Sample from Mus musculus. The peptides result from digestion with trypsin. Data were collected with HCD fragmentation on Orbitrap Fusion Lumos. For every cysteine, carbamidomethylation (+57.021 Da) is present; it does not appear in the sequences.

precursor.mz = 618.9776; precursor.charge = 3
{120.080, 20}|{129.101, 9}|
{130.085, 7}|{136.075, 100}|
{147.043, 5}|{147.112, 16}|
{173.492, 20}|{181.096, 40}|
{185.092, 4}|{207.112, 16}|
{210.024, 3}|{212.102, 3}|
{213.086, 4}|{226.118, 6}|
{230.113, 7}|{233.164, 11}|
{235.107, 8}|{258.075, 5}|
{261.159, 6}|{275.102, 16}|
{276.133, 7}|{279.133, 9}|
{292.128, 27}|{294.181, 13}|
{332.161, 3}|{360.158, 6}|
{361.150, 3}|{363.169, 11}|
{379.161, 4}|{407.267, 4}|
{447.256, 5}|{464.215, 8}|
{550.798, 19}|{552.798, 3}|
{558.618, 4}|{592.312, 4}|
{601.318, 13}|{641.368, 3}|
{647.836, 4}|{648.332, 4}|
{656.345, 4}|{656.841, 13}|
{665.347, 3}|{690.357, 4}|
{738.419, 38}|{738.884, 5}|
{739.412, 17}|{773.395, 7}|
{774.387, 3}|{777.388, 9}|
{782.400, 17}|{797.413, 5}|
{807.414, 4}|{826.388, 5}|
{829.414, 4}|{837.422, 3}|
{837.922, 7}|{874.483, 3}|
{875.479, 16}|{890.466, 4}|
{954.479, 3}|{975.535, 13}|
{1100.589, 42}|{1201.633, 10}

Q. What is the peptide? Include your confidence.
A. YQSFQTPQHPSFLFK
Confidence: 99%

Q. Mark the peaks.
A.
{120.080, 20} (imm(F))|{129.101, 9} (y1-H2O)|
{130.085, 7} (y1-NH3)|{136.075, 100} (imm(Y))|
{147.043, 5} (unassigned)|{147.112, 16} (y1)|
{173.492, 20} (unassigned)|{181.096, 40} (unassigned)|
{185.092, 4} (internal PS)|{207.112, 16} (internal SF-CO)|
{210.024, 3} (unassigned)|{212.102, 3} (internal QT-H2O)|
{213.086, 4} (unassigned)|{226.118, 6} (internal PQ)|
{230.113, 7} (internal QT)|{233.164, 11} (internal FL-CO)|
{235.107, 8} (internal SF)|{258.075, 5} (unassigned)|
{261.159, 6} (internal FL)|{275.102, 16} (b2-NH3)|
{276.133, 7} (internal FQ)|{279.133, 9} (unassigned)|
{292.128, 27} (b2)|{294.181, 13} (y2)|
{332.161, 3} (internal PSF)|{360.158, 6} (unassigned)|
{361.150, 3} (b3-H2O)|{363.169, 11} (unassigned)|
{379.161, 4} (b3)|{407.267, 4} (y3)|
{447.256, 5} (unassigned)|{464.215, 8} (internal SFQT)|
{550.798, 19} (y9^2)|{552.798, 3} (unassigned)|
{558.618, 4} (unassigned)|{592.312, 4} (y10-H2O^2)|
{601.318, 13} (y10^2)|{641.368, 3} (y5)|
{647.836, 4} (unassigned)|{648.332, 4} (unassigned)|
{656.345, 4} (y11-H2O^2)|{656.841, 13} (y11-NH3^2)|
{665.347, 3} (y11^2)|{690.357, 4} (unassigned)|
{738.419, 38} (y6)|{738.884, 5} (y12^2)|
{739.412, 17} (unassigned)|{773.395, 7} (y13-H2O^2)|
{774.387, 3} (unassigned)|{777.388, 9} (unassigned)|
{782.400, 17} (y13^2)|{797.413, 5} (unassigned)|
{807.414, 4} (unassigned)|{826.388, 5} (unassigned)|
{829.414, 4} (unassigned)|{837.422, 3} (y14-H2O^2)|
{837.922, 7} (y14-NH3^2)|{874.483, 3} (unassigned)|
{875.479, 16} (y7)|{890.466, 4} (unassigned)|
{954.479, 3} (unassigned)|{975.535, 13} (unassigned)|
{1100.589, 42} (y9)|{1201.633, 10} (y10)